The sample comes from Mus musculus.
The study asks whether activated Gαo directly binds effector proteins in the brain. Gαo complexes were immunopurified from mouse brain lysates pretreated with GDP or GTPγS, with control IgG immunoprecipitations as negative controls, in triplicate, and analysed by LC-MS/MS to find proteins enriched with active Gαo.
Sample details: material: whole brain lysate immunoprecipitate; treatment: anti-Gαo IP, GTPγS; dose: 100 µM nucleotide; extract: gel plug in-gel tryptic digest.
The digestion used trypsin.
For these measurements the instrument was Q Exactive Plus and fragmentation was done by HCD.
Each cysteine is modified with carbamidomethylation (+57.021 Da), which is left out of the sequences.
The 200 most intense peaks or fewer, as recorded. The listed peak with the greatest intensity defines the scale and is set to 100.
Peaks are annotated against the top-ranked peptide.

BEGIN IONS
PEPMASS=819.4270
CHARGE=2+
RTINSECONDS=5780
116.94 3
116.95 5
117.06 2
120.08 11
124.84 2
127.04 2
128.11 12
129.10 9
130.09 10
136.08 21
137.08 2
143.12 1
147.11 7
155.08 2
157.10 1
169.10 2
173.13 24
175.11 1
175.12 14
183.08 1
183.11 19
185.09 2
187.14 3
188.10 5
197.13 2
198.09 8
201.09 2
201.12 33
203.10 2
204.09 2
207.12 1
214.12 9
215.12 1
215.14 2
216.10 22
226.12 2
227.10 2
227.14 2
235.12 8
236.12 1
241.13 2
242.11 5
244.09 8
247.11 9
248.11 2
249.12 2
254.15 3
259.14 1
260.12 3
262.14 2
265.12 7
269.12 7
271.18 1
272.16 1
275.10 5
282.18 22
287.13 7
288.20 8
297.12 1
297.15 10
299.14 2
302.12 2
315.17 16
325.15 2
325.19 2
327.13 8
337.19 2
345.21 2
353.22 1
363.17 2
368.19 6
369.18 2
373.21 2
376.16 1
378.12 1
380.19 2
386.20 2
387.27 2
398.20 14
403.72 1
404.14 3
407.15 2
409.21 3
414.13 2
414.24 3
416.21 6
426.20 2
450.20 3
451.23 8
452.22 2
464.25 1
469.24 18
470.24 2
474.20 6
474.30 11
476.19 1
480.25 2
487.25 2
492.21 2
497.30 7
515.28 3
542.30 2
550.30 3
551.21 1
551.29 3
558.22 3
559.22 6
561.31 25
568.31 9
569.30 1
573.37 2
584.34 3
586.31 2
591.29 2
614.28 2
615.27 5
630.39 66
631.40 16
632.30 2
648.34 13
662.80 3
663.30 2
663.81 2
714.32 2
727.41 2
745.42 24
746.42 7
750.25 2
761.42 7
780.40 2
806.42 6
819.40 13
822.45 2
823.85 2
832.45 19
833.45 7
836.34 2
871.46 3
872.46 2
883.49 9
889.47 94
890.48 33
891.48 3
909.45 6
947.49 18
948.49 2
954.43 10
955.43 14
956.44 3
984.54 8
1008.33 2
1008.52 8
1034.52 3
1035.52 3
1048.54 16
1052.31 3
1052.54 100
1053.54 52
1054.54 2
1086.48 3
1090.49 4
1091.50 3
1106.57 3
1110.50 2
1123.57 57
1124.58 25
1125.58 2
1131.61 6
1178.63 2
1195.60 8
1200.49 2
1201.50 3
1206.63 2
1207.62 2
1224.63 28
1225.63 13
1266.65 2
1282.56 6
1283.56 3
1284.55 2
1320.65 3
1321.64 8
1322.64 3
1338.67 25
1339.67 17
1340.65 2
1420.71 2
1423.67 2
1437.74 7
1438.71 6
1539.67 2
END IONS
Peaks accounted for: 129.10 is internal-GV-CO, 136.08 is immonium Y, 137.08 is immonium Y 13C, 157.10 is internal-GV, 173.13 is a_2+, 175.12 is y_1+, 183.11 is b_2-H2O+, 188.10 is internal-NT-CO, 198.09 is internal-NT-H2O, 201.12 is b_2+, 214.12 is internal-VN, 215.12 is internal-VN 13C, 216.10 is internal-NT, 269.12 is internal-NTA-H2O, 271.18 is y_2-NH3+, 282.18 is b_3-H2O+, 287.13 is internal-NTA, 288.20 is y_2+, 297.15 is internal-TVN-H2O, 315.17 is internal-TVN, 386.20 is internal-VNTA, 387.27 is y_3+, 414.24 is b_4+, 416.21 is internal-TVNT, 450.20 is internal-NTAY, 474.30 is y_4+, 515.28 is b_5+, 568.31 is b_6-H2O+, 573.37 is y_5+, 586.31 is b_6+, 630.39 is y_6+, 631.40 is y_6+ 13C, 727.41 is y_7-H2O+, 745.42 is y_7+, 746.42 is y_7+ 13C, 832.45 is y_8+, 833.45 is y_8+ 13C, 871.46 is y_9-H2O+, 872.46 is y_9-H2O+ 13C, 889.47 is y_9+, 890.48 is y_9+ 13C, 891.48 is y_9+ 13C2, 1034.52 is y_10-H2O+, 1035.52 is y_10-NH3+, 1052.54 is y_10+, 1053.54 is y_10+ 13C, 1054.54 is y_10+ 13C2, 1123.57 is y_11+, 1124.58 is y_11+ 13C, 1125.58 is y_11+ 13C2, 1224.63 is y_12+, 1225.63 is y_12+ 13C, 1320.65 is y_13-H2O+, 1321.64 is y_13-NH3+, 1322.64 is y_13-NH3+ 13C, 1338.67 is y_13+, 1339.67 is y_13+ 13C, 1420.71 is y_14-NH3+, 1437.74 is y_14+
What it could be:
#1 VTVNTAYGSN[Deamidated]GVSVLR [99%]
Modified residues: deamidation on N10
Formula: C70H116N20O25
Monoisotopic mass: 1636.8420 Da
Precursor error: -1.6 ppm
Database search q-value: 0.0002
Protein: Neuroplastin (Nptn, P97300)
Measured neutral mass: 1636.839 Da
Order not fixed by the main ion series: V1-T2